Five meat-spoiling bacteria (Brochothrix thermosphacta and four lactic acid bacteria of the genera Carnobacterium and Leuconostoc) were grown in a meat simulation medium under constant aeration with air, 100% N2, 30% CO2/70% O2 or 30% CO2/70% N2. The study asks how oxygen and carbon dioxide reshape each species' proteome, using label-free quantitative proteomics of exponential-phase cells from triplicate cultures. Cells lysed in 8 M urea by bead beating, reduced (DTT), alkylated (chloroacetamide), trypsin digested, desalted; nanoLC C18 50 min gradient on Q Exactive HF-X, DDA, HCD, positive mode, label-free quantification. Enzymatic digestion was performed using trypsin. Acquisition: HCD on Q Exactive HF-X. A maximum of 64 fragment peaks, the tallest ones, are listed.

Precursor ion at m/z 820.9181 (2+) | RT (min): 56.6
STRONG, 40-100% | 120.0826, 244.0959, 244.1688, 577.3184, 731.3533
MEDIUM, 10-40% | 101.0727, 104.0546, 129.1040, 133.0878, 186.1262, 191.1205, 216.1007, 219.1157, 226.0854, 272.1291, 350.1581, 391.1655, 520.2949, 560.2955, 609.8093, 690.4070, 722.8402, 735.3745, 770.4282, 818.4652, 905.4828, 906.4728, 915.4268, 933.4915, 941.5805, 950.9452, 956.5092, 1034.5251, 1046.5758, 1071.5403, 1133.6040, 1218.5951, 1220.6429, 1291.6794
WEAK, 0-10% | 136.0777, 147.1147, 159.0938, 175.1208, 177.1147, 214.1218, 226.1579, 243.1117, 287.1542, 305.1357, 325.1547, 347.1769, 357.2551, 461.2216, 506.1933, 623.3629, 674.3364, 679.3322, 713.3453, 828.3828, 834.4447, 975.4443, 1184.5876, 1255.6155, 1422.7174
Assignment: FAMASSLDQIGPFTR
Est. probability: 99%
Mods: none
Elemental formula: C73H113N19O22S
Calculated monoisotopic mass: 1639.8028 Da
Precursor mass error: +11.5 ppm
Bonds covered: 12 of 14
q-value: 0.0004
Observed mass: 1639.822 Da
Specificity: one end was not made by the enzyme
Residues the ladder does not order: F1-A2, F13-T14
What each peak is: 101.0727 (imm. Q), 104.0546 (imm. M), 120.0826 (imm. F), 175.1208 (y1), 191.1205 (a2), 219.1157 (b2), 350.1581 (b3), 520.2949 (y4), 560.2955 (y5-NH3), 577.3184 (y5), 690.4070 (y6), 818.4652 (y7), 933.4915 (y8), 1046.5758 (y9), 1133.6040 (y10), 1218.5951 (b12), 1220.6429 (y11), 1291.6794 (y12), 1422.7174 (y13)